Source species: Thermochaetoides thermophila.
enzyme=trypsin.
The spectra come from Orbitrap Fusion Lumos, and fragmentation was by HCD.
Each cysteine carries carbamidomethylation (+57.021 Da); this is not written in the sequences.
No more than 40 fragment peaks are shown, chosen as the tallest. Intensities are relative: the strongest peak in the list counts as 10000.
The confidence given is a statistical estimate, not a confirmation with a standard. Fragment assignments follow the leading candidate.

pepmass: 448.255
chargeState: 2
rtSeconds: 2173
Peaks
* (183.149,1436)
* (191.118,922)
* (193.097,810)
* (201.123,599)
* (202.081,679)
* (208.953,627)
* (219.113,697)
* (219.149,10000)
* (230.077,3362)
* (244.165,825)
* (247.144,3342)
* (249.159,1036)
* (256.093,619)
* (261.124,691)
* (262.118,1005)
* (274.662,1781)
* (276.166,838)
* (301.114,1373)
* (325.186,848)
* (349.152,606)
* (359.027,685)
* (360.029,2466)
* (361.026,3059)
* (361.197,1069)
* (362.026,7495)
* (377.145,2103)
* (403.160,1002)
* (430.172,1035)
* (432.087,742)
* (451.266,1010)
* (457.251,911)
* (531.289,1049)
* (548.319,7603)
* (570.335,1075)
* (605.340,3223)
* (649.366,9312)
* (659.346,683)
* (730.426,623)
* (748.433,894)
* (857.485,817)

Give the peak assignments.
451.266 -> y3 | 548.319 -> y4 | 274.662 -> y4++ | 649.366 -> y5 | 325.186 -> y5++ | 748.433 -> y6 | 247.144 -> b2 | 531.289 -> y4-NH3 | 730.426 -> y6-H2O | 219.149 -> a2 | 201.123 -> internal VT | 261.124 -> internal PY

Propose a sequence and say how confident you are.
FVTPYLR, 99%